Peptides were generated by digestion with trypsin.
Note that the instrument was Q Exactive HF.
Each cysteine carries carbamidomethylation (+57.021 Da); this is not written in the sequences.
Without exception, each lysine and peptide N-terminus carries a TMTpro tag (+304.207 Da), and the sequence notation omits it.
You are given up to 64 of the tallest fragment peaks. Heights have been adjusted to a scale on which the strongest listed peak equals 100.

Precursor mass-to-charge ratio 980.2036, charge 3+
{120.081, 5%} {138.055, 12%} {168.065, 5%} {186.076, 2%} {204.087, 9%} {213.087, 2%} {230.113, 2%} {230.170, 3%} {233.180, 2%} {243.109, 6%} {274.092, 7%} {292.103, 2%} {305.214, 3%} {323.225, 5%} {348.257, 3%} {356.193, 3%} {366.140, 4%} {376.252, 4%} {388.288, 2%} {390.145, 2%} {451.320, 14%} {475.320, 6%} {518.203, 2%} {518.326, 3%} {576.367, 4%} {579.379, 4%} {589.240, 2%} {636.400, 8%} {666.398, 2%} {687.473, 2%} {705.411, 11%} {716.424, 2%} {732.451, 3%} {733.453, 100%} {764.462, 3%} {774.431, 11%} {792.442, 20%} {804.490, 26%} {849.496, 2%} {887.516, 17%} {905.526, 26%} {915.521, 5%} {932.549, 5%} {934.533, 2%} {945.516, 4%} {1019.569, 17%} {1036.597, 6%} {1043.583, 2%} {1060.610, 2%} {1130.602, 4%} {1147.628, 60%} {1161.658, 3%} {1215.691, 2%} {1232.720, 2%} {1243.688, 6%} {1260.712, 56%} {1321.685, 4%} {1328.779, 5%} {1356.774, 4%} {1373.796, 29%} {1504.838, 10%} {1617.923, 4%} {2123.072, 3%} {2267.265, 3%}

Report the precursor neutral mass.
Subtract 1.00728 from the m/z and multiply the result by 3: 2937.589 Da.

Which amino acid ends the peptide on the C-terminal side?
Lysine (K).

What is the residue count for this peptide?
21 residues in total.

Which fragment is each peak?
733.453 is y4 | 1147.628 is b8 | 1260.712 is b9 | 1373.796 is b10 | 905.526 is b6 | 804.490 is y5 | 792.442 is b5 | 887.516 is b6-H2O | 1019.569 is b7 | 451.320 is y1 | 774.431 is b5-H2O | 705.411 is b4 | 1504.838 is b11 | 636.400 is y3 | 243.109 is int(NQ) | 475.320 is b2 | 1243.688 is b9-NH3 | 932.549 is y6 | 915.521 is y6-NH3 | 579.379 is y2 | 1321.685 is y9 | 1130.602 is b8-NH3 | 576.367 is b3 | 1617.923 is b12 | 376.252 is b1 | 1356.774 is b10-NH3 | 1161.658 is y8 | 305.214 is tag ion | 348.257 is a1 | 356.193 is int(INQ) | 1043.583 is y7-NH3 | 1232.720 is a9 | 1060.610 is y7 | 390.145 is int(CTQ) | 518.203 is int(CTQQ) | 716.424 is y4-NH3 | 230.113 is int(TQ)

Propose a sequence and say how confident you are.
AVTESINQLIMLCTQQAPGQK, probability 0.99

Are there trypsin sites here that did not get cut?
None present.